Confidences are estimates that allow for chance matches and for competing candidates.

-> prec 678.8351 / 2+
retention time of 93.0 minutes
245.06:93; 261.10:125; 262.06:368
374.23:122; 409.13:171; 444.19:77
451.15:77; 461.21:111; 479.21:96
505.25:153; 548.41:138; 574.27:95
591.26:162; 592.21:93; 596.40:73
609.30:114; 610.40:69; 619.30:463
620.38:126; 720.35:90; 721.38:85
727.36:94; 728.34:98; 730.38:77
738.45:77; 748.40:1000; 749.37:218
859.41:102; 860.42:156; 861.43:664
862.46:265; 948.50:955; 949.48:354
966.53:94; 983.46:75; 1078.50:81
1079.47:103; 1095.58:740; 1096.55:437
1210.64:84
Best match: FNFSLENMLNK (prob. 99%)
PTMs: none
Chemical formula: C61H93N15O18S
Precursor mass error: +0.9 ppm
Bond coverage: 9 of 10
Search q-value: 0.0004
From protein: ATPase dynein-related AAA domain-containing protein (mhp696, Q5ZZL2)
Protein's organism: Mesomycoplasma hyopneumoniae
Neutral mass: 1355.656 Da
Peptide ends: one end was not made by the enzyme
Residues whose order the peaks leave open: F1-N2
Fragment ions:
b2-NH3	245.06
y2	261.10
b2	262.06
y3	374.23
b3	409.13
b4-NH3	479.21
y4	505.25
y9^2	548.41
b5-H2O	591.26
y10-H2O^2	596.40
b5	609.30
y5	619.30
y5+i	620.38
b6-H2O	720.35
y6-H2O	730.38
b6	738.45
y6	748.40
y6+i	749.37
y7	861.43
y7+i	862.46
y8	948.50
y8+i	949.48
b8	983.46
b9-H2O or y9-NH3	1078.50
b9-NH3	1079.47
y9	1095.58
b10	1210.64

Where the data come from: Species listed for the study: Mesomycoplasma hyopneumoniae 232 and Mycoplasma feriruminatoris. Sample conditions: strain: 232; material: cells; medium: Hayflick medium without glucose with 0.5% sodium pyruvate; time: 48 h growth. Digest: trypsin. The measurements used LTQ Orbitrap Velos as the mass spectrometer and CID for fragmentation. Low-resolution MS/MS; allow 0.5 m/z on fragment masses.